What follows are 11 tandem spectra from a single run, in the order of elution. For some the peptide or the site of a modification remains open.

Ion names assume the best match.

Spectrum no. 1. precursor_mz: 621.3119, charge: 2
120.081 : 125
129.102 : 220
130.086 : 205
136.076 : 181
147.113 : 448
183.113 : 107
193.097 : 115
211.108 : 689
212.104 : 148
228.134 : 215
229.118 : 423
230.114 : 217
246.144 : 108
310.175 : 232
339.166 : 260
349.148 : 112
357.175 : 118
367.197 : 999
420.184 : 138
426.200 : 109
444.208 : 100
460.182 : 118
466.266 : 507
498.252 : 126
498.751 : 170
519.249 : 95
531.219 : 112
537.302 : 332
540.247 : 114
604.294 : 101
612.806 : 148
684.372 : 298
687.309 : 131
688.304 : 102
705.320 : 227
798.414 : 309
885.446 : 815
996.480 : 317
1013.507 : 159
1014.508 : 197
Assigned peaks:
147.11 → y1
310.18 → y2
367.20 → y3
466.27 → y4
537.30 → y5
684.37 → y6
798.41 → y7
885.45 → y8
1013.51 → y9
229.12 → b2
357.18 → b3
444.21 → b4
705.32 → b6
129.10 → y1-H2O
130.09 → y1-NH3
996.48 → y9-NH3
498.25 → y9-H2O 2+
211.11 → b2-H2O
339.17 → b3-H2O
426.20 → b4-H2O
540.25 → b5-H2O
687.31 → b6-H2O
212.10 → internal TQ-H2O
228.13 → internal AVG
230.11 → internal TQ
349.15 → internal SNF
420.18 → internal SNFA
120.08 → imm(F)
136.08 → imm(Y)
1014.51 → y9 iso1
Proposed peptide: [Formyl]-VTQSNFAVGYK (confidence 85%)
Intensity explained: 88%
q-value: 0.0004
Measured neutral mass: 1240.609 Da

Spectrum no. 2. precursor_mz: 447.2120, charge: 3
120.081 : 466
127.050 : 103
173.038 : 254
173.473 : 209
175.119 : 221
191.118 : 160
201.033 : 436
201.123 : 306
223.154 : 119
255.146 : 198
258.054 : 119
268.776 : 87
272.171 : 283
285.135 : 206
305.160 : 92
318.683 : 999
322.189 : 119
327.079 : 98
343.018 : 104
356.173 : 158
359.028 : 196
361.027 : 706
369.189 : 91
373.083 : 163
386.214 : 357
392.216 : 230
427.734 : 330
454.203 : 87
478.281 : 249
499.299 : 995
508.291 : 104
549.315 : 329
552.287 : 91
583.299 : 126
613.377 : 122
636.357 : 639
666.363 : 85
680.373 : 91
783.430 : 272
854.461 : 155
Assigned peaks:
175.12 → y1
272.17 → y2
386.21 → y3
499.30 → y4
636.36 → y5
318.68 → y5 2+
783.43 → y6
392.22 → y6 2+
854.46 → y7
427.73 → y7 2+
201.03 → b2
258.05 → b3
373.08 → b4
255.15 → y2-NH3
369.19 → y3-NH3
173.04 → a2
285.14 → internal FH
356.17 → internal AFH
120.08 → imm(F)
Proposed peptide: C[Pyro-carbamidomethyl]GGDIAFHLNPR (confidence 75%)
Measured neutral mass: 1338.614 Da

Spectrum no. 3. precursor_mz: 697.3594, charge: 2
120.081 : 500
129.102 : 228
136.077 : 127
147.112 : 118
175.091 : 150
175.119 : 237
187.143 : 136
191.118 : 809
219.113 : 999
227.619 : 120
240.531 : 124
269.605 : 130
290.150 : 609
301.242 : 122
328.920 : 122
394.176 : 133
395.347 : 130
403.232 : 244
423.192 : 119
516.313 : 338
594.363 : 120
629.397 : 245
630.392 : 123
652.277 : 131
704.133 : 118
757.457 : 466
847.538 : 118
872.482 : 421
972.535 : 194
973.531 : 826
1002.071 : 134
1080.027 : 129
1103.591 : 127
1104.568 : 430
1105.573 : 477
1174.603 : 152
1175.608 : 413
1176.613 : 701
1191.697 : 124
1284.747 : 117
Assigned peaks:
175.12 → y1
403.23 → y3
516.31 → y4
629.40 → y5
757.46 → y6
872.48 → y7
973.53 → y8
1104.57 → y9
1175.61 → y10
219.11 → b2
290.15 → b3
191.12 → a2
120.08 → imm(F)
1105.57 → y9 iso1
Proposed peptide: AFAMTN[Deamidated]QILVER (confidence 99%)
Intensity explained: 63%
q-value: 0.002
Measured neutral mass: 1392.704 Da

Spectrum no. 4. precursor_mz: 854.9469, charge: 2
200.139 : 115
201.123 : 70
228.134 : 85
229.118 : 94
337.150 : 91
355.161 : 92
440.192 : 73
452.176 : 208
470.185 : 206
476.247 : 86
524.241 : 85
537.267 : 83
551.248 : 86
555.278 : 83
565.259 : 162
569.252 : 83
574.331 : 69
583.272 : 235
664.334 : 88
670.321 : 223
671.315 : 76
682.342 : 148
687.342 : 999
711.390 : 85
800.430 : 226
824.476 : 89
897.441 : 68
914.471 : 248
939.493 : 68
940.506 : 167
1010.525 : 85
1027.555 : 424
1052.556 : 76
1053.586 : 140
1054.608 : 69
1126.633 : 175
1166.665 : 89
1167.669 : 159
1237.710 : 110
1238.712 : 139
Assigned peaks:
476.25 → y4
687.34 → y6
800.43 → y7
914.47 → y8
1027.56 → y9
1126.63 → y10
355.16 → b4
470.19 → b5
583.27 → b6
682.34 → b7
670.32 → y6-NH3
897.44 → y8-NH3
1010.53 → y9-NH3
337.15 → b4-H2O
452.18 → b5-H2O
565.26 → b6-H2O
664.33 → b7-H2O
555.28 → a6
200.14 → internal IN-CO
201.12 → internal SI
228.13 → internal IN
229.12 → internal ID
440.19 → internal PNNN
Proposed peptide: D[Dehydrated]GSIDLVINLPNNNTK (confidence 70%) / DGSID[Dehydrated]LVINLPNNNTK (confidence 10%) / DGS[Dehydrated]IDLVINLPNNNTK (confidence 5%)
Localization is not certain.
Measured neutral mass: 1707.879 Da

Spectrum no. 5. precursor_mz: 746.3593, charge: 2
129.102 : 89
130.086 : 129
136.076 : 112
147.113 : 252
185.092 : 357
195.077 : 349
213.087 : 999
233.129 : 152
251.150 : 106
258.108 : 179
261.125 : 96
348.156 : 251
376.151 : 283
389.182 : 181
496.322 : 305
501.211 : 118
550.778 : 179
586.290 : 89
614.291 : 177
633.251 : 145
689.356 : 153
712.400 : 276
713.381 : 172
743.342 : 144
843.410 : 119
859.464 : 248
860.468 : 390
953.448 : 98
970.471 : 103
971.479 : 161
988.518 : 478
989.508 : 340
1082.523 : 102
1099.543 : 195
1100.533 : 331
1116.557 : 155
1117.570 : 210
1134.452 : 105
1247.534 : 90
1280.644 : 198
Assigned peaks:
147.11 → y1
496.32 → y4
712.40 → y6
859.46 → y7
988.52 → y8
1116.56 → y9
213.09 → b2
376.15 → b3
633.25 → b5
129.10 → y1-H2O
130.09 → y1-NH3
971.48 → y8-NH3
1099.54 → y9-NH3
195.08 → b2-H2O
185.09 → a2
348.16 → a3
233.13 → internal PY-CO
251.15 → internal HL
258.11 → internal QE
261.13 → internal PY
389.18 → internal PYQ
501.21 → internal FTDH
136.08 → imm(Y)
Proposed peptide: [Formyl]-SPYQEFTDHLVK (confidence 85%)
Intensity explained: 65%
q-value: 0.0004
Measured neutral mass: 1490.704 Da

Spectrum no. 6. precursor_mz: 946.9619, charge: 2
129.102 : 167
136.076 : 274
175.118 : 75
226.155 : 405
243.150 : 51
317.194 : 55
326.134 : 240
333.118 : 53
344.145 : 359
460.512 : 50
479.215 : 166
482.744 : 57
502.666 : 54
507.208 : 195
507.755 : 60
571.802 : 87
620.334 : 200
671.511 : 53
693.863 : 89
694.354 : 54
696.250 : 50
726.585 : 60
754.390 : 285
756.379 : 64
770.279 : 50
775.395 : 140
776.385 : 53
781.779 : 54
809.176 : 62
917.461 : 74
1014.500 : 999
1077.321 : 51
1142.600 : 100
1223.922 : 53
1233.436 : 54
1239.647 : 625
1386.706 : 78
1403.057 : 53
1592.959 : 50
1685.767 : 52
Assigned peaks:
175.12 → y1
317.19 → y3
754.39 → y7
917.46 → y8
1014.50 → y9
507.76 → y9 2+
1142.60 → y10
571.80 → y10 2+
1239.65 → y11
620.33 → y11 2+
1386.71 → y12
693.86 → y12 2+
775.40 → y13 2+
344.15 → b3
507.21 → b4
326.13 → b3-H2O
479.22 → a4
226.16 → internal PK
136.08 → imm(Y)
Proposed peptide: [Formyl]-LSDYFPKPYPNPEAAR (confidence 85%)
Intensity explained: 78%
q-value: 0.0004
Measured neutral mass: 1891.909 Da

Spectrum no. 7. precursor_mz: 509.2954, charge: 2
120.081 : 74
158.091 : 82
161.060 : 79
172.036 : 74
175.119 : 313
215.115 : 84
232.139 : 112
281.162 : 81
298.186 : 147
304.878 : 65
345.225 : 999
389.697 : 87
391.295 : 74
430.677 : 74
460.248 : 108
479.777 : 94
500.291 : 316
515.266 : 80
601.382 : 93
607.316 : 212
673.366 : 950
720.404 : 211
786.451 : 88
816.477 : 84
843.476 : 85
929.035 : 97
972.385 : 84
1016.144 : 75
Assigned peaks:
175.12 → y1
232.14 → y2
345.23 → y3
460.25 → y4
607.32 → y5
720.40 → y6
298.19 → b2
673.37 → b5
786.45 → b6
843.48 → b7
158.09 → y1-NH3
215.12 → y2-NH3
281.16 → b2-NH3
500.29 → parent-H2O 2+
120.08 → imm(F)
Proposed peptide: [Formyl]-IRIFDLGR (confidence 85%)
Intensity explained: 78%
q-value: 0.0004
Measured neutral mass: 1016.576 Da

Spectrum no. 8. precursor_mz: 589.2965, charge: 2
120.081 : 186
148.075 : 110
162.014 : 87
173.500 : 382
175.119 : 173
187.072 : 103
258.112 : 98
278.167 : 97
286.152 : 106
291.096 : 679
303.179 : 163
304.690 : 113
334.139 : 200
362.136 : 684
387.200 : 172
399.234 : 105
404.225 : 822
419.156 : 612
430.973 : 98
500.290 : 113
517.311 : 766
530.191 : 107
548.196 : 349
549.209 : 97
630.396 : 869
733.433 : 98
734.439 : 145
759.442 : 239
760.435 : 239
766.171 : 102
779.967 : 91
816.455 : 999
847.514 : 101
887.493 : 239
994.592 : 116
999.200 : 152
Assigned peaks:
175.12 → y1
303.18 → y2
404.23 → y3
517.31 → y4
630.40 → y5
759.44 → y6
816.46 → y7
887.49 → y8
291.10 → b2
362.14 → b3
419.16 → b4
548.20 → b5
286.15 → y2-NH3
387.20 → y3-NH3
500.29 → y4-NH3
530.19 → b5-H2O
148.08 → a1
334.14 → a3
187.07 → internal DA
120.08 → imm(F)
Proposed peptide: [Formyl]-FDAGELITQR (confidence 90%)
Intensity explained: 78%
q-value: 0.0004
Measured neutral mass: 1176.578 Da

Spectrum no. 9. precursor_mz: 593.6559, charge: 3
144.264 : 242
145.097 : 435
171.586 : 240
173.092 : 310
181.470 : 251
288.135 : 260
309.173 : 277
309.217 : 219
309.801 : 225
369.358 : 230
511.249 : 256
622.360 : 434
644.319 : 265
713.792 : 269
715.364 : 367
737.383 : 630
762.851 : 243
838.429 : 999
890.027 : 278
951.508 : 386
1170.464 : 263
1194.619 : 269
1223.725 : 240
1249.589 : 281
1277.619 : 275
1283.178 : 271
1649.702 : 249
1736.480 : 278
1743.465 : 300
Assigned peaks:
622.36 → y5
737.38 → y6
838.43 → y7
951.51 → y8
173.09 → b2
644.32 → b7
715.36 → b8
145.10 → a2
Proposed peptide: TAVDSGIALLTN[Deamidated]FQVTK (confidence 90%)
Intensity explained: 41%
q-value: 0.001
Measured neutral mass: 1777.946 Da

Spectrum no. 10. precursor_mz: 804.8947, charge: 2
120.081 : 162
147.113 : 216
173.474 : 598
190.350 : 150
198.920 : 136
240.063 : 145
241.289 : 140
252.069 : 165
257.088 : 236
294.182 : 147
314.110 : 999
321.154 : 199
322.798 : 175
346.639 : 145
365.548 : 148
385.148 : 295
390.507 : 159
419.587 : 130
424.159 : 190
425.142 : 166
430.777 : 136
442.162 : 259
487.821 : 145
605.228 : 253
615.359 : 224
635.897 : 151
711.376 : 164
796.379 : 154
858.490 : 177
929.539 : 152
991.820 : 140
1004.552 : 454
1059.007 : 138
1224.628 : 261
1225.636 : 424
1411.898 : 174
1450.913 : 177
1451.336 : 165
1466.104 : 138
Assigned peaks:
147.11 → y1
294.18 → y2
615.36 → y5
1004.55 → y8
1224.63 → y10
257.09 → b2
314.11 → b3
385.15 → b4
442.16 → b5
605.23 → b6
240.06 → b2-NH3
424.16 → b5-H2O
425.14 → b5-NH3
796.38 → parent-NH3 2+
120.08 → imm(F)
Proposed peptide: [Formyl]-NNGAGYFLEHLAFK (confidence 85%)
Intensity explained: 48%
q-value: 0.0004
Measured neutral mass: 1607.775 Da

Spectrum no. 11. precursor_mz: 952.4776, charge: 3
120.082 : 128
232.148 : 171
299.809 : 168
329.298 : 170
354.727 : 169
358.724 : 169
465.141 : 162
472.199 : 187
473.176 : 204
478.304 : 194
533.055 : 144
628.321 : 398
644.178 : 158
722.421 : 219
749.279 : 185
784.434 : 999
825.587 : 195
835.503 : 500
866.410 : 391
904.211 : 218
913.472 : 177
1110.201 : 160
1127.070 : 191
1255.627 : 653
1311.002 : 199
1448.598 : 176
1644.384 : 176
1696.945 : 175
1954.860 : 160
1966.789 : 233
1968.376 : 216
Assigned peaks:
784.43 → y7
913.47 → y8
1255.63 → y12
628.32 → y12 2+
722.42 → b8
835.50 → b9
120.08 → imm(F)
Proposed peptide: ALAGPLQAIPEM[Oxidation]DFEPSSAEPLGNVER at M+1 (confidence 60%)
Measured neutral mass: 2854.411 Da (M+1 peak)

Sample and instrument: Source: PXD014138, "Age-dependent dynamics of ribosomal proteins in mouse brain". This sample is of Mus musculus origin. The study examines how ribosomal protein composition changes with age in mouse brain tissues (cerebellum, hippocampus, cortex) compared with liver. Monosomes and polysomes were isolated at juvenile, young adult and mature adult ages and their proteins quantified by LC-MS/MS. Only one run is present, which appears to be a spectral library acquisition. Experimental condition: strain: CD-1 IGS. Proteolysis: trypsin. MS instrument: Orbitrap Fusion.